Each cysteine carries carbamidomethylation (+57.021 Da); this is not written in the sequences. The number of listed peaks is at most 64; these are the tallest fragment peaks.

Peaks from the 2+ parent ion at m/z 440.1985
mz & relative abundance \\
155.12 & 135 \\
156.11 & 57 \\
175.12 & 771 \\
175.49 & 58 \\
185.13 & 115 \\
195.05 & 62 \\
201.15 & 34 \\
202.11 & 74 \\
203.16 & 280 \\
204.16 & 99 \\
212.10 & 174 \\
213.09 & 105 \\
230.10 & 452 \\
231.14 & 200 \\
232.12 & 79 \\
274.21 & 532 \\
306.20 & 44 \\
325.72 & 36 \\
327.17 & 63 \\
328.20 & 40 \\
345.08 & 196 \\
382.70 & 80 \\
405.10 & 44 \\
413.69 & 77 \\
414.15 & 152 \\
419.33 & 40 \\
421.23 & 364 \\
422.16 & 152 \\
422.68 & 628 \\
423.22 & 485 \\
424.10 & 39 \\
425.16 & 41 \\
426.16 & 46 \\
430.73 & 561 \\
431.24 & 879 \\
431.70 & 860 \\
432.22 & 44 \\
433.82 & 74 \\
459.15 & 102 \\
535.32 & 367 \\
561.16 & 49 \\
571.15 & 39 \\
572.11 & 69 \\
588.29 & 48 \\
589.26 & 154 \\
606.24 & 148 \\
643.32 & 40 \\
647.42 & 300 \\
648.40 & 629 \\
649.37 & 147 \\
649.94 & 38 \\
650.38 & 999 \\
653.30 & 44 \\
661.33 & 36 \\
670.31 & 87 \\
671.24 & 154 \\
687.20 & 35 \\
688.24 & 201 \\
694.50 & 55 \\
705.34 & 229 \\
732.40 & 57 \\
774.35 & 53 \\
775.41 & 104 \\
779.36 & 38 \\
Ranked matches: {"DNDNFVR": "very high, 99%"}
Modified residues: none
Formula: C36H54N12O14
Calculated mass: 878.3882 Da
Mass error: -6.6 ppm
Bond coverage: 6 of 6
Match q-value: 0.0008
Measured neutral mass: 878.382 Da
Order not fixed by the main ion series: none
Peak annotations: 175.12 [y1+]; 202.11 [a2+]; 212.10 [b2-H2O+]; 230.10 [b2+]; 274.21 [y2+]; 325.72 [y5++]; 327.17 [b3-H2O+]; 345.08 [b3+]; 382.70 [y6++]; 421.23 [y3+]; 431.24 [parent-H2O++]; 459.15 [b4+]; 535.32 [y4+]; 588.29 [b5-H2O+]; 589.26 [b5-NH3+]; 606.24 [b5+]; 650.38 [y5+]; 687.20 [b6-H2O+]; 688.24 [b6-NH3+]; 705.34 [b6+]

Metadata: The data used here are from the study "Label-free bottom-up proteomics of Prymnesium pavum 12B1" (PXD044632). Organism(s): Prymnesium parvum. Recorded for this sample: strain: 12B1; material: lyophilized cell pellet; extract: tryptic peptides (urea/SDS lysate). Protease used: trypsin. The mass spectrometer used was Orbitrap Fusion, with CID as the fragmentation method. Low-resolution MS/MS; allow 0.5 m/z on fragment masses.